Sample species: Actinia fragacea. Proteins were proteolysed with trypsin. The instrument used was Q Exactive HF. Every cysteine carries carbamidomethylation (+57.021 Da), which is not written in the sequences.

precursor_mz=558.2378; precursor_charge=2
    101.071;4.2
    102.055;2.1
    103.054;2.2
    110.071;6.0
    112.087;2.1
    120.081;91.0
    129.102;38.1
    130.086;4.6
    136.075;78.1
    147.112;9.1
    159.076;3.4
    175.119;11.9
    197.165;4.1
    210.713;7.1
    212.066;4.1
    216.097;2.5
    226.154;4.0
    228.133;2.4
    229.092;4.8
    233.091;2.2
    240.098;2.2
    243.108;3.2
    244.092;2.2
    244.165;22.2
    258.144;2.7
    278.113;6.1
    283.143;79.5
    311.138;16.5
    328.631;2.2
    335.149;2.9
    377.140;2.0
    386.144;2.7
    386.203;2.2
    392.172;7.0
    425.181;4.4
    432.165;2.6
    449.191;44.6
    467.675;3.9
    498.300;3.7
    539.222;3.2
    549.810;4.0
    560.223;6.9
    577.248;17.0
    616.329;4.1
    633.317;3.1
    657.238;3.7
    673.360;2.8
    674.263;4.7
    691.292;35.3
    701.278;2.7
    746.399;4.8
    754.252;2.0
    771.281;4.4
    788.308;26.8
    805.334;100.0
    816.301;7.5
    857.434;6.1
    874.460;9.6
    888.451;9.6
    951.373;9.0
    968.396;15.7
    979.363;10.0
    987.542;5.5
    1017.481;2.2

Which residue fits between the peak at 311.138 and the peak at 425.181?
The residue matching the gap of 114.043 is asparagine (N), residue mass 114.043.

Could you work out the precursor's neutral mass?
From (m/z − 1.00728) × 2 we get 1114.461 Da.

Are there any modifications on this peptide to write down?
No.

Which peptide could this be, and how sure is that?
FYNNQGGCR
Confidence: confident

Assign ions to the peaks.
ion	m/z
Imm-Q	101.07
Imm-R-NH3	112.09
Imm-F	120.08
Imm-Y	136.08
y1	175.12
internal NN	229.09
internal NQ	243.11
internal YN	278.11
a2	283.14
b2	311.14
y2	335.15
y3	392.17
b3	425.18
y4-NH3	432.17
y4	449.19
b4	539.22
y5-NH3	560.22
y5	577.25
y6-NH3	674.26
y6	691.29
y7-NH3	788.31
y7	805.33
y8-NH3	951.37
y8	968.40